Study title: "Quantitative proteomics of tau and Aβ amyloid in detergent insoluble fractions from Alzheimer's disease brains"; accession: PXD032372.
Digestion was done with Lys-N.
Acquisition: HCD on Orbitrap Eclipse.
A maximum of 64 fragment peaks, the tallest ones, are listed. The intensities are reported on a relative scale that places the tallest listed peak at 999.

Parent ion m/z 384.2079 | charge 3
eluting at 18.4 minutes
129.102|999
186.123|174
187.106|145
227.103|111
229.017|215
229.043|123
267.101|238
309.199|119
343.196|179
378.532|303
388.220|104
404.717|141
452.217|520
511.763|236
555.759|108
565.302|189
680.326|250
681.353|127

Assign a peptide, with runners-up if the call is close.
KDVKDLGKTM[Oxidation]
Chance of being right: 99%

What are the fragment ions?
[(186.123, "internal GK"), (227.103, "b2-NH3"), (267.101, "y2"), (343.196, "b3"), (378.532, "prec-NH3 3+"), (388.220, "y4-CH4SO"), (404.717, "y7 2+"), (452.217, "y4"), (511.763, "y9 2+"), (565.302, "y5"), (680.326, "y6")]

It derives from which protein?
Synaptotagmin-1 (SYT1, P21579), residues 105 to 114.

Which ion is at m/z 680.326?
The signal at m/z 680.326 corresponds to y6, namely the last 6 residues (DLGKTM), charge 1+.